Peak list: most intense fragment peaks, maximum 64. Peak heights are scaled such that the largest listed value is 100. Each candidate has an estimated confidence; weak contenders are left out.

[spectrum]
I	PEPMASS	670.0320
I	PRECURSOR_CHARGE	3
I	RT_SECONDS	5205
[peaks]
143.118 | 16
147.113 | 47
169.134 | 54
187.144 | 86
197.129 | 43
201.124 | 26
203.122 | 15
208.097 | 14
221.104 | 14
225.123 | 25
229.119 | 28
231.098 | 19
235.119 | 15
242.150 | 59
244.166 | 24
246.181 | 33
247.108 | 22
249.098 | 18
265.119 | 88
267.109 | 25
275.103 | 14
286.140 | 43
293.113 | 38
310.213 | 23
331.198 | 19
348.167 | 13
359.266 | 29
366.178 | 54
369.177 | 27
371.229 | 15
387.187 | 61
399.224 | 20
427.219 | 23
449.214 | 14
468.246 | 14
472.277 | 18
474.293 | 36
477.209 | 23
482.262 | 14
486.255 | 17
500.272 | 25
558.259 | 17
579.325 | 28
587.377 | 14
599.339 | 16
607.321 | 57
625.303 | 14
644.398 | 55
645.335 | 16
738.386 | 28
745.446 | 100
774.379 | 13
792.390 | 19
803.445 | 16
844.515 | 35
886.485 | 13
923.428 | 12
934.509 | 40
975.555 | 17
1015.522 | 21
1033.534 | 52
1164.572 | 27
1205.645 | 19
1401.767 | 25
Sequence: IQVEHPVTEMVTGIDLVK
P(correct): 99%
Formula: C89H150N22O28S
Calculated monoisotopic mass: 2007.0711 Da
Matched intensity: 51%
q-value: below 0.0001
Order not fixed by the main ion series: I1-Q2, V3-H5, P6-V7, T8-E9
Peak identities:
| m/z | ion |
|---|---|
| 745.446 | y7 |
| 387.187 | internal TGID |
| 242.150 | b2 |
| 607.321 | b5 |
| 644.398 | y6 |
| 366.178 | internal VEH |
| 1033.534 | b9 |
| 147.113 | y1 |
| 286.140 | internal GID |
| 474.293 | y4 |
| 844.515 | y8 |
| 246.181 | y2 |
| 359.266 | y3 |
| 579.325 | a5 |
| 1164.572 | b10 |
| 225.123 | b2-NH3 |
| 1401.767 | y13 |
| 427.219 | internal PVTE |
| 1015.522 | b9-H2O |
| 399.224 | internal GIDL |
| 1205.645 | y11 |
| 558.259 | internal PVTEM |
| 975.555 | y9 |
| 803.445 | b7 |
| 371.229 | internal VTGI |
| 587.377 | y5 |
| 348.167 | internal VEH-H2O |
| 886.485 | b8-H2O |
Likely interfering peptide: EYIPVIMYSPK, charge 2, m/z 670.35; its peaks: y2 244.166, b2 293.113, y3 331.198, y5 625.303, y6 738.386, y8 934.509

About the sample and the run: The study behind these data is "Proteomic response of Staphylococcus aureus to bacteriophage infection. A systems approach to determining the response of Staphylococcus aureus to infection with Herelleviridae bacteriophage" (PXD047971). The sample was sourced from Staphylococcus aureus. The sample: strain: SA191REV (sequence type 239); material: cells; medium: LB. Digestion enzyme: trypsin. The peptides were measured on Q Exactive HF.